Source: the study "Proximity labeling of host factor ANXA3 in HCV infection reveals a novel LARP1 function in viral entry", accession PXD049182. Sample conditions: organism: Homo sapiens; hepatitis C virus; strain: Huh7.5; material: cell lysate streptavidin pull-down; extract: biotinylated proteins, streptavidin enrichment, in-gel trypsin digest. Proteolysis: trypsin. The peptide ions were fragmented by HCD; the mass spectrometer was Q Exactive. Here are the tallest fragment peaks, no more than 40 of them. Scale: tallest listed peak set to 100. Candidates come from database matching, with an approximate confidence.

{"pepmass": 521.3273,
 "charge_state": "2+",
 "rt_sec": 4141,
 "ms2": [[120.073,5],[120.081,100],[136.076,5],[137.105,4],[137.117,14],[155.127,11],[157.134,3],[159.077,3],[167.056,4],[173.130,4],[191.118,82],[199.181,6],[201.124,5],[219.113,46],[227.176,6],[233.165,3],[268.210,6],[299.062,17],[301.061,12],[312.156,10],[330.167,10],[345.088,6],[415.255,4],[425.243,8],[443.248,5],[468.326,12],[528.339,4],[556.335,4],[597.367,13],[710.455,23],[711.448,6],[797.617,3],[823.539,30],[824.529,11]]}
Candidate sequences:
- AFLLESLLK(+8) [99%]
PTMs: a heavy SILAC label on K9; Chemical formula: C44[13C]6H84N8[15N]2O13; Precursor error: +3.8 ppm; Explained intensity: 79%; Cleavages seen: 6 of 8; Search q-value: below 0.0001; Source protein: Chromosome alignment-maintaining phosphoprotein 1 (CHAMP1, Q96JM3); Precursor neutral mass: 1040.640 Da
Peaks accounted for:
| m/z | ion |
|---|---|
| 120.081 | immonium F |
| 137.117 | y1-H2O |
| 155.127 | y1 |
| 173.130 | internal SL-CO |
| 191.118 | a2 |
| 199.181 | internal LL-CO |
| 201.124 | internal SL |
| 219.113 | b2 |
| 227.176 | internal LL |
| 268.210 | y2 |
| 312.156 | internal LES-H2O |
| 330.167 | internal LES |
| 443.248 | internal LLES |
| 468.326 | y4 |
| 597.367 | y5 |
| 710.455 | y6 |
| 823.539 | y7 |